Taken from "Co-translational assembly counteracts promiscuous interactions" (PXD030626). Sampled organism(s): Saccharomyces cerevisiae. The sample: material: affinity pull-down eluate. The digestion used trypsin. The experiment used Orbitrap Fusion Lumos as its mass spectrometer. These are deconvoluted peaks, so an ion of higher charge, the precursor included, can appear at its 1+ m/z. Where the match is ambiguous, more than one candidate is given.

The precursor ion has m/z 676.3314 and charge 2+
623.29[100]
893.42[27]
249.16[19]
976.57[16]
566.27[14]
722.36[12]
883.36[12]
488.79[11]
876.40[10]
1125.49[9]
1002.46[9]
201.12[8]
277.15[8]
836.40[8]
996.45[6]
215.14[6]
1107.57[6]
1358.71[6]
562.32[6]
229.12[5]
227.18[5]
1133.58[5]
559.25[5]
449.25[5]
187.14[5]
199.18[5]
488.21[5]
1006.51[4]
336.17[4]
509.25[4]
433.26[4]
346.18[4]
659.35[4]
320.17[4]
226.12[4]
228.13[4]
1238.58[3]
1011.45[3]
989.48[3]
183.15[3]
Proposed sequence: ILEIGFEDEMR
Confidence: 90%
Elemental formula: C59H94N14O20S; Precursor mass error: -0.5 ppm; Explained intensity: 11%; From protein: ATP-dependent RNA helicase HAS1 (HAS1, Q03532); Position in protein: 201-211; Measured neutral mass: 1350.648 Da
Peak assignments: 883.36 [y7], 996.45 [y8 +I], 1125.49 [y9 +E], 1238.58 [y10 +L], 227.18 [b2 +IL], 199.18 [a2]